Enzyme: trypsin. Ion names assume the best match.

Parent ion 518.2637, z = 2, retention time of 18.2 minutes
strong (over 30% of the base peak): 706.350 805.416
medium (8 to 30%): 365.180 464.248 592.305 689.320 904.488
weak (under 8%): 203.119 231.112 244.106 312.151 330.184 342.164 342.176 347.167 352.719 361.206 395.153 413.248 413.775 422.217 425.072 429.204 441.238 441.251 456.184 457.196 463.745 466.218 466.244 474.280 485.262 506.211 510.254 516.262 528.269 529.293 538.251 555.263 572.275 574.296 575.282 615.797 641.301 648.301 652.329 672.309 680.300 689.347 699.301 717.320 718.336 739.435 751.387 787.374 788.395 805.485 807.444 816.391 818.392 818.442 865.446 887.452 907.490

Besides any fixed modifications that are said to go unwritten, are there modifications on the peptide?
No, none.

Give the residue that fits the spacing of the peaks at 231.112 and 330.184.
Gap 99.072: valine (V), residue mass 99.068.

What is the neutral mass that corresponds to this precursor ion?
From (m/z − 1.00728) × 2 we get 1034.513 Da.

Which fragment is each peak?
y3 (365.180); y4 (464.248); y5 (592.305); y6 (706.350); y7 (805.416); y8 (904.488); b2 (231.112); b3 (330.184); b5 (572.275); y3-18 (347.167); y5-18 (574.296); y5-17 (575.282); y6-17 (689.320); y7-17 (788.395); y8-17 (887.452); b5-17 (555.263); a2 (203.119); int(VNQ) (342.176); int(NQVS) (429.204); int(VVNQ) (441.238)

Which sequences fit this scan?
MVVNQVSMK - very high

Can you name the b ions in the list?
b2, b3 and b5.

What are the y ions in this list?
y3, y4, y5, y6, y7 and y8.